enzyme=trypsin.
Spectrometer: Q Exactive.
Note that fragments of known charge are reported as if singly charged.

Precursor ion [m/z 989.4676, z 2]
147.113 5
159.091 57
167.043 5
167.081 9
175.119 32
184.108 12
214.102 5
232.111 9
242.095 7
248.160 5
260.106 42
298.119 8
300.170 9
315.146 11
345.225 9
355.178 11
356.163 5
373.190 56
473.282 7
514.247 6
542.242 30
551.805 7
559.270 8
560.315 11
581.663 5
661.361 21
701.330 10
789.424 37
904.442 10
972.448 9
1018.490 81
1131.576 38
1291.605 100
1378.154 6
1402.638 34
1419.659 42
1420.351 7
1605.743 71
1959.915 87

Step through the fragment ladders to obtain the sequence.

Given a precursor m/z of 989.4676 and a charge of 2+, the neutral mass equals 1976.921 Da.

y ladder as read from the C-terminus, with water plus a proton (19.018) as the base:
y1 175.119: +156.101 = R
y3 345.225: +170.106 = a gap that may be A + V, or G + L/I (this step gives no order)
y4 473.282: +128.057 = Q
y5 560.315: +87.033 = S
y6 661.361: +101.046 = T
y7 789.424: +128.063 = Q
y8 904.442: +115.018 = D
y9 1018.490: +114.048 = N
y10 1131.576: +113.086 = L/I
y11 1291.605: +160.029 = C(+57.02)
y12 1419.659: +128.054 = Q
y13 1605.743: +186.084 = W
The gap from the last y ion to the whole peptide (MH+) is 372.18, which corresponds to an unassigned stretch

Starting from a proton (1.007), the b series reads from the N-terminus:
b2 260.106: +259.099 = a gap that may be C(+57.02) + V, or M + Q (this step gives no order)
b3 373.190: +113.084 = L/I
b4 559.270: +186.080 = W

Result: [259.099 Da]LWQC(cam)LNDQTSQ[170.106 Da]R, incomplete where a mass is shown. L = Leu or Ile.

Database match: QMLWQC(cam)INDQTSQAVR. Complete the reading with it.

259.099: QM, 259.099 by calculation
170.106: AV, 170.106 by calculation
Whole peptide: calculated 1976.920 Da, measured 1976.921.

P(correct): 99%
Peak annotations: Imm-W 159.09; y1 175.12; a2 232.11; b2-H2O 242.10; b2 260.11; int. LW 300.17; int. WQ 315.15; y3 345.23; b3-H2O 355.18; b3-NH3 356.16; b3 373.19; y4 473.28; b4-NH3 542.24; b4 559.27; y5 560.32; y6 661.36; y12-H2O++ 701.33; y7 789.42; y8 904.44; y9 1018.49; y10 1131.58; y11 1291.61; y12-NH3 1402.64; y12 1419.66; y13 1605.74